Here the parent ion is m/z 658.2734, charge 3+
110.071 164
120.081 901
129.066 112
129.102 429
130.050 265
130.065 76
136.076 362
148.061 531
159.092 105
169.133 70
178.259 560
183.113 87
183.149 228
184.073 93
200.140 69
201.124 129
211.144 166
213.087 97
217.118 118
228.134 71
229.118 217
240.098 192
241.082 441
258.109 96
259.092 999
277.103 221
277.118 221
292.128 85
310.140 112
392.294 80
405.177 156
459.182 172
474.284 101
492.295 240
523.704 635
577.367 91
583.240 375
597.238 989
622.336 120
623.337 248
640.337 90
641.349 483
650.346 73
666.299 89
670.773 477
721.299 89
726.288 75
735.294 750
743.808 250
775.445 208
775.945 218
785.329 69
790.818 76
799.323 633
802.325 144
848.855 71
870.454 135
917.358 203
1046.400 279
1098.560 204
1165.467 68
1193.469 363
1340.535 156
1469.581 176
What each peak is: 148.061 -> y1 +E | 277.103 -> y2 +E | 802.325 -> b6 | 917.358 -> b7 +D | 459.182 -> b7^2 | 1046.400 -> b8 +E | 523.704 -> b8^2 | 1193.469 -> b9 +F | 597.238 -> b9^2 | 1340.535 -> b10 +F | 670.773 -> b10^2 | 1469.581 -> b11 +E | 735.294 -> b11^2 | 799.323 -> b12^2 +Q | 848.855 -> b13^2 +V | 130.050 -> y1-H2O | 259.092 -> y2-H2O | 726.288 -> b11-H2O^2 | 1165.467 -> a9 | 200.140 -> int. QV-CO | 201.124 -> int. VE-CO | 228.134 -> int. QV | 229.118 -> int. VE | 240.098 -> int. EQ-H2O | 258.109 -> int. EQ | 277.118 -> int. EF | 405.177 -> int. FEQ | 110.071 -> imm. H | 120.081 -> imm. F
Rank 1: DRDHFMDEFFEQVEE, confident
Formula: C86H117N21O31S
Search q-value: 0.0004
Taxon: Homo sapiens
Neutral mass: 1971.798 Da
Stretches of unproven order: D1-M6

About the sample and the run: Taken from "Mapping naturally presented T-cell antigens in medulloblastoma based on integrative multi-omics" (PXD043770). The analysed material came from Homo sapiens. Sample conditions: material: brain tumor tissue; clinical group: medulloblastoma; extract: HLA class II immunoprecipitation (Tü39 and L243). These are peptides measured without any protease digest. MS instrument: Orbitrap Fusion Lumos | fragmentation: HCD.